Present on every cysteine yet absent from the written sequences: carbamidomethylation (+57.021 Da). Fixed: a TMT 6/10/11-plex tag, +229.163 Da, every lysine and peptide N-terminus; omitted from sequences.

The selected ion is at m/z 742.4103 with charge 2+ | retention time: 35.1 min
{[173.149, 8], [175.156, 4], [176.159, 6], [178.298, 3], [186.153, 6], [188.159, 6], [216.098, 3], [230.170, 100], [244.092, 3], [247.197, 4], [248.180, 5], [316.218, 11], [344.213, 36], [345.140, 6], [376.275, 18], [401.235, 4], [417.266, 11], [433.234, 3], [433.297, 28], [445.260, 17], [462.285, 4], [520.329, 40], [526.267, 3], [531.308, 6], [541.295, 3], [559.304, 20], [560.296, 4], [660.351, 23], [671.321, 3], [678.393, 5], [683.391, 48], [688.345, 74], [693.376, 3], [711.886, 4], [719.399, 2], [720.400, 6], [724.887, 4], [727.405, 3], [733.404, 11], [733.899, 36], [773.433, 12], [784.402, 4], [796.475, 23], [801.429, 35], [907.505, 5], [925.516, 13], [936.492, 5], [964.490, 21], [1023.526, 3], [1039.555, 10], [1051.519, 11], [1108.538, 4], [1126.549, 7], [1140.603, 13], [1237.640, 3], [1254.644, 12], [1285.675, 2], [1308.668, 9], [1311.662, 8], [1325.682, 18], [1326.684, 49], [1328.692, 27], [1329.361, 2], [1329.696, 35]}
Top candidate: NTNEIYSGK - 99%
Chemical formula: C59[13C]8H108N14[15N]2O21 | Bonds covered: 8 of 8 | Cleavage: one end was not made by the enzyme
Marked peaks:
internal TN	216.098
tag ion	230.170
internal NE	244.092
a1	316.218
b1	344.213
internal TNE	345.140
y1	376.275
a2	417.266
y2	433.297
b2	445.260
y3	520.329
a3	531.308
b3-H2O	541.295
b3	559.304
a4	660.351
b4-NH3	671.321
y4	683.391
b4	688.345
prec-H2O^2	733.404
prec-NH3^2	733.899
a5	773.433
b5-NH3	784.402
y5	796.475
b5	801.429
y6-H2O	907.505
y6	925.516
a6	936.492
b6	964.490
a7	1023.526
y7	1039.555
b7	1051.519
b8	1108.538
y8	1140.603

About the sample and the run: Organisms in this study: Homo sapiens and Mus musculus. Sample details: method: TMT isobaric labelling, high pH reversed-phase fractionation, nanoLC-MS/MS DDA; fraction: fraction 10. Digestion: trypsin. MS/MS fragmentation: HCD.